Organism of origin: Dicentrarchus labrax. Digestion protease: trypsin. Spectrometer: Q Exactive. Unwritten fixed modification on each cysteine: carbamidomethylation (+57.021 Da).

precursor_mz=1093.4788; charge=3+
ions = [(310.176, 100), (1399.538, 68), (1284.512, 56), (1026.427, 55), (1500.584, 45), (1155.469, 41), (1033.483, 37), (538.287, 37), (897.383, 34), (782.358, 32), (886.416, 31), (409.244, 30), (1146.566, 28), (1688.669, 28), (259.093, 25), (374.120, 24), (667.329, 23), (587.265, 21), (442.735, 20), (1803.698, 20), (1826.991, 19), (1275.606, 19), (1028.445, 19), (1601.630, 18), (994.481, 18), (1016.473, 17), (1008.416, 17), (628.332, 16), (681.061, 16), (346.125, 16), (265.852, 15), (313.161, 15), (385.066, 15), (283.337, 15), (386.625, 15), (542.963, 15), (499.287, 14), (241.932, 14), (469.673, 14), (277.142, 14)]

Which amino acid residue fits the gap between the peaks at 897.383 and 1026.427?
The residue mass of glutamate (E) is 129.043, which matches the gap of 129.044.

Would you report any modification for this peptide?
Negative.

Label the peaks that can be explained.
int EE: 259.093
y2: 310.176
int TDE: 346.125
int DEE: 374.120
y3: 409.244
y4: 538.287
b7: 628.332
y5: 667.329
y6: 782.358
b9: 886.416
y7: 897.383
y8-H2O: 1008.416
y8: 1026.427
b10: 1033.483
b11: 1146.566
y9: 1155.469
b12: 1275.606
y10: 1284.512
y11: 1399.538
y12: 1500.584
y13: 1601.630
y14: 1688.669
y15: 1803.698

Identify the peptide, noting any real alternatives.
  GLLGDATEEFIESLDSTTDEEEDDEEVYK 0.99

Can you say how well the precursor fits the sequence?
A theoretical m/z of 1093.4755 puts the error at +3.1 ppm.

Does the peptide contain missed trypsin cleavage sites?
The peptide contains none.